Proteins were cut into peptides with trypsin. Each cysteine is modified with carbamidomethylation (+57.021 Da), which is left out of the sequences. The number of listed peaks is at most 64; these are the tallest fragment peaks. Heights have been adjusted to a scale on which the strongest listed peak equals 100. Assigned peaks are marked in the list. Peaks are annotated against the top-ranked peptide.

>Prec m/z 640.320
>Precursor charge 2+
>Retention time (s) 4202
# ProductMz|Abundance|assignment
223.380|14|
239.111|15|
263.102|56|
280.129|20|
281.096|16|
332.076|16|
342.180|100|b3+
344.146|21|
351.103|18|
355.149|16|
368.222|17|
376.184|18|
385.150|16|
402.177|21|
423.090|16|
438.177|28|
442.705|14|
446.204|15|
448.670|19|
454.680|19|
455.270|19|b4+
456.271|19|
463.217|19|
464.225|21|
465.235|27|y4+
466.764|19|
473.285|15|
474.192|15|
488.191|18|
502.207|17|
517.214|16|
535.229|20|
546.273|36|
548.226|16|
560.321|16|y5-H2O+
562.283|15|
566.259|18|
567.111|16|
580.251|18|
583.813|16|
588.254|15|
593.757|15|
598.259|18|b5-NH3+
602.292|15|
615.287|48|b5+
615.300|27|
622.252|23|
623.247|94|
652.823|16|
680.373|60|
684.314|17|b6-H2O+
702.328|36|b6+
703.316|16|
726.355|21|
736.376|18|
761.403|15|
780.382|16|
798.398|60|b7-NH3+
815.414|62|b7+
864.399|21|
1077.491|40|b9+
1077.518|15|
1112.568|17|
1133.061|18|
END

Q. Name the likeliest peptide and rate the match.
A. NVQICSIFDIA
ID confidence: confident, 99%
Other candidates: -

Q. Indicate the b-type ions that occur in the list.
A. b3, b4, b5, b6, b7 and b9.

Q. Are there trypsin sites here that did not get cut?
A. There are none.

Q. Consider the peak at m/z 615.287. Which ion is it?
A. The m/z 615.287 peak is b5+, meaning the first 5 residues (NVQIC), charge 1+.